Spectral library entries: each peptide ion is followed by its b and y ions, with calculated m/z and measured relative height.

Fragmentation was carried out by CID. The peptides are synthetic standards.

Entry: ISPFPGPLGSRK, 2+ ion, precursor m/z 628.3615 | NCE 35
303.214|3 y2
406.243|31 y8²⁺
445.245|4 b4
447.267|2 y4
479.777|2 y9²⁺
528.303|100 y10²⁺
542.297|2 b5
555.309|1 b11²⁺
571.819|21 y11²⁺
599.319|2 b6
657.404|3 y6
714.426|3 y7
811.478|50 y8
958.547|3 y9
1055.600|8 y10

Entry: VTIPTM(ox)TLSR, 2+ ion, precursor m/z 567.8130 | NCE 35
201.123|3 b2
262.151|1 y2
314.207|2 b3
411.260|39 b4
467.755|42 y8²⁺
476.283|1 y4
518.279|1 y9²⁺
724.366|1 y6
821.419|100 y7
934.503|10 y8

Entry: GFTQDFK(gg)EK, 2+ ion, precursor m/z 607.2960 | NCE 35
205.097|5 b2
276.155|6 y2
306.145|11 b3
434.203|1 b4
454.727|5 y6²⁺
469.722|1 b7²⁺
505.251|100 y7²⁺
518.293|19 y3
549.230|8 b5
578.785|10 y8²⁺
665.362|32 y4
696.299|5 b6
780.389|53 y5
908.447|27 y6
938.437|10 b7
1009.495|15 y7
1067.479|10 b8

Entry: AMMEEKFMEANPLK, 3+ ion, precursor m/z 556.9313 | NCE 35
203.085|5 b2
334.125|1 b3
401.710|2 y7²⁺
463.168|1 b4
471.293|1 y4
499.711|2 b8²⁺
539.292|2 y9²⁺
542.330|4 y5
592.211|2 b5
603.813|3 y10²⁺
668.334|17 y11²⁺
671.372|6 y6
705.299|1 b12²⁺
733.855|100 y12²⁺
799.375|2 y13²⁺
802.413|2 y7
867.374|2 b7

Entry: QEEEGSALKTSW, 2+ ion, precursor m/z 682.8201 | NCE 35
205.097|16 y1
258.108|8 b2
292.129|28 y2
387.151|8 b3
393.177|16 y3
516.194|12 b4
521.272|100 y4
537.259|4 b10²⁺
554.269|8 y10²⁺
573.215|4 b5
580.775|24 b11²⁺
618.791|4 y11²⁺
634.356|48 y5
660.247|20 b6
705.393|40 y6
731.284|8 b7
792.425|16 y7
844.368|24 b8
849.446|48 y8
972.463|16 b9
978.489|20 y9
1073.511|12 b10
1107.532|28 y10
1160.543|24 b11

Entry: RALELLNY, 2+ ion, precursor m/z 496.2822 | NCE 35
182.081|41 y1
228.146|6 b2
296.124|59 y2
341.230|7 b3
348.724|24 b6²⁺
405.745|42 b7²⁺
409.208|18 y3
470.272|15 b4
522.292|13 y4
583.356|50 b5
651.335|3 y5
696.440|100 b6
764.419|1 y6
810.483|89 b7

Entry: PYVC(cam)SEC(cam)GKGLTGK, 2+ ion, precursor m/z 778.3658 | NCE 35
261.123|38 b2
305.182|15 y3
330.706|2 y7²⁺
360.192|26 b3
410.721|2 y8²⁺
418.266|7 y4
475.287|41 y5
518.758|3 y10²⁺
520.222|20 b4
569.736|1 b10²⁺
598.774|12 y11²⁺
603.382|10 y6
607.254|7 b5
626.278|6 b11²⁺
648.308|100 y12²⁺
660.404|31 y7
676.802|7 b12²⁺
705.313|17 b13²⁺
729.839|22 y13²⁺
736.297|19 b6
820.435|48 y8
896.328|11 b7
949.477|26 y9
953.349|4 b8
1036.509|54 y10
1081.444|31 b9
1138.466|6 b10
1196.540|83 y11
1251.550|32 b11
1295.608|42 y12
1352.597|21 b12
1409.619|5 b13

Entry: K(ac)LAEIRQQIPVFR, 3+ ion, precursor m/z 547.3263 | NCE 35
259.658|2 y4²⁺
284.197|8 b2
355.234|5 b3
441.264|1 b7²⁺
484.277|4 b4
505.293|13 b8²⁺
518.309|23 y4
522.309|4 y8²⁺
561.835|5 b9²⁺
578.851|18 y9²⁺
631.393|2 y5
643.372|14 y10²⁺
678.891|100 y11²⁺
735.433|11 y12²⁺
1009.579|1 b8

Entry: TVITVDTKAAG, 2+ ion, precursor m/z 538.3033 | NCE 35
201.123|21 b2
218.114|1 y3
314.207|9 b3
346.208|4 y4
415.255|10 b4
429.750|10 b8²⁺
438.245|36 y9²⁺
447.256|7 y5
465.269|23 b9²⁺
487.779|10 y10²⁺
500.787|100 b10²⁺
514.324|42 b5
562.283|38 y6
629.350|7 b6
661.352|20 y7
730.398|5 b7
762.399|39 y8
858.493|7 b8
875.483|54 y9
929.530|34 b9

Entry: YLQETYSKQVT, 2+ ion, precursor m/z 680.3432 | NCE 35
219.134|5 y2
277.155|4 b2
347.193|2 y3
405.213|8 b3
475.287|7 y4
507.251|3 b8²⁺
534.256|6 b4
542.269|8 y9²⁺
562.320|27 y5
571.280|66 b9²⁺
598.812|4 y10²⁺
620.814|100 b10²⁺
635.304|8 b5
725.383|10 y6
798.367|7 b6
826.430|8 y7
885.399|4 b7
955.473|8 y8
1013.494|13 b8
1083.532|5 y9
1141.552|38 b9
1240.621|3 b10

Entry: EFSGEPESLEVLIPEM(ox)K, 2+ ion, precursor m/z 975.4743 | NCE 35
294.148|3 y2
520.244|100 y4
550.214|7 b5
633.328|17 y5
700.871|5 y12²⁺
746.412|12 y6
776.310|2 b7
837.419|3 y15²⁺
845.480|7 y7
863.342|1 b8
910.953|3 y16²⁺
1087.607|5 y9
1105.468|4 b10
1174.639|4 y10
1204.537|9 b11
1317.621|16 b12
1400.734|37 y12
1430.705|83 b13

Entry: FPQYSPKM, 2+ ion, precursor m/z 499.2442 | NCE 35
150.058|3 y1
245.128|8 b2
278.153|5 y2
313.154|9 y5²⁺
373.187|5 b3
375.206|15 y3
377.184|6 y6²⁺
424.719|10 b7²⁺
425.710|100 y7²⁺
462.238|12 y4
536.250|8 b4
623.282|14 b5
625.301|19 y5
720.335|6 b6
753.360|22 y6
848.430|13 b7
850.413|8 y7

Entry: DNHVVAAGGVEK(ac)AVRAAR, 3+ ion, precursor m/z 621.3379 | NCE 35
237.151|2 y4²⁺
367.136|13 b3
407.256|2 y7²⁺
466.204|13 b4
549.823|2 y10²⁺
565.273|7 b5
572.363|1 y5
578.333|12 y11²⁺
613.852|11 y12²⁺
636.310|2 b6
649.370|24 y13²⁺
698.905|100 y14²⁺
707.347|3 b7
748.439|43 y15²⁺
816.968|7 y16²⁺
844.447|1 b17²⁺